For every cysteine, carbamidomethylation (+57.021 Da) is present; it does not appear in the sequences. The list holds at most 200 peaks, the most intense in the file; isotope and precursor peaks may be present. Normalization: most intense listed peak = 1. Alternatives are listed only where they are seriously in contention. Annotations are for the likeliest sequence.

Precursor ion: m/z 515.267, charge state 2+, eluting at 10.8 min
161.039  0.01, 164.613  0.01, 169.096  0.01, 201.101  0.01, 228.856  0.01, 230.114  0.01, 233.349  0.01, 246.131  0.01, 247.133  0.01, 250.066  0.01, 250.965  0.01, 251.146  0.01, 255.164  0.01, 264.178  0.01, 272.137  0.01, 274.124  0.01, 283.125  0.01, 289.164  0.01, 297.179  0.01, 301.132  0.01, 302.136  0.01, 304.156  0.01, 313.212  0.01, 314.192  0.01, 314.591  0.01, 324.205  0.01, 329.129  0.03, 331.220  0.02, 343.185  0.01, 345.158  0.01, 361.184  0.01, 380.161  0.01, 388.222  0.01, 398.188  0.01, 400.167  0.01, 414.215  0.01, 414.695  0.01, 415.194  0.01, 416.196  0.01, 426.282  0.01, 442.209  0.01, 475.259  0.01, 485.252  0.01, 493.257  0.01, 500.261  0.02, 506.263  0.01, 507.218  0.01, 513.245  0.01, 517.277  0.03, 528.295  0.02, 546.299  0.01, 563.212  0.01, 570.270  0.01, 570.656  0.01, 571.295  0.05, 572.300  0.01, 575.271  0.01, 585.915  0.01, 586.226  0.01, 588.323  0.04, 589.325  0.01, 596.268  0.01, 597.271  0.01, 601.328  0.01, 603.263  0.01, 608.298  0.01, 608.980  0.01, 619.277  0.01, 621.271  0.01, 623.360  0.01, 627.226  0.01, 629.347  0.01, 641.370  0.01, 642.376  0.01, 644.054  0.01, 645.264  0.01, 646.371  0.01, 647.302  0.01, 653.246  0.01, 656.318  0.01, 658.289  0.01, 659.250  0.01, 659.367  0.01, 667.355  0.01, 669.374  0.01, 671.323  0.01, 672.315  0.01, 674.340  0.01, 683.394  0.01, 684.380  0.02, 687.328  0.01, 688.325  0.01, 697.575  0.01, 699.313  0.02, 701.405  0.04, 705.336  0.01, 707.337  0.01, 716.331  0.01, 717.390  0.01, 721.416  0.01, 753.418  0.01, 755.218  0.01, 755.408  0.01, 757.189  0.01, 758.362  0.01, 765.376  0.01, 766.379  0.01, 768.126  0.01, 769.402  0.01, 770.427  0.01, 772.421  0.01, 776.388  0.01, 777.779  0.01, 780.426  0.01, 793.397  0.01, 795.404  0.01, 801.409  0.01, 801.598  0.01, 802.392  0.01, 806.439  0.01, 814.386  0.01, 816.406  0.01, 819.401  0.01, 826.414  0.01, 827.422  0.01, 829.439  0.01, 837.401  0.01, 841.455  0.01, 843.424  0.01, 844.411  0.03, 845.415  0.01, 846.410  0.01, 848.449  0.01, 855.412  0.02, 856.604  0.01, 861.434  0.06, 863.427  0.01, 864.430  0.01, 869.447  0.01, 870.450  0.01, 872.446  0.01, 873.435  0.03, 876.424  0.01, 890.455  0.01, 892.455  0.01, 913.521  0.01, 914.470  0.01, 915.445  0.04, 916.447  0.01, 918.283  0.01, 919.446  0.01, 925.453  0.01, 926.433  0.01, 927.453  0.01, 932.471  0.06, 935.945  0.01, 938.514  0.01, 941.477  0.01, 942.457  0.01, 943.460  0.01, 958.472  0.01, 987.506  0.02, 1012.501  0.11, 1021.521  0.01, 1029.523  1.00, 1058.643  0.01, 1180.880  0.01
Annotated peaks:
169.096,b(2)
301.132,a(3)
313.212,y(2)-18
314.192,y(2)-17
329.129,b(3)
331.220,y(2)
345.158,internal ACI
414.215,a(4)
416.196,internal ACIA
442.209,b(4)
485.252,a(5)
500.261,y(4)-17
506.263,precursor-18(2+)
513.245,b(5)
517.277,y(4)
570.270,b(6)
571.295,y(5)-17
572.300,y(5)-17+i
588.323,y(5)
589.325,y(5)+i
683.394,y(6)-18
684.380,y(6)-17
699.313,b(7)
701.405,y(6)
827.422,a(8)
837.401,b(8)-18
843.424,y(7)-18
844.411,y(7)-17
845.415,y(7)-17+i
855.412,b(8)
861.434,y(7)
914.470,y(8)-18
915.445,y(8)-17
916.447,y(8)-17+i
932.471,y(8)
1029.523,precursor
Best candidate: PACIAGERR, 99%
Mods: only the fixed ones
Bond coverage: 8 of 8
Precursor neutral mass: 1028.519 Da
Order not fixed by the main ion series: none

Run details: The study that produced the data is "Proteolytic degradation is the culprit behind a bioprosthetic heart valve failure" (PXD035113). Biological source: Homo sapiens. Enzyme used for proteolysis: trypsin. Measurements were performed with maXis as the instrument.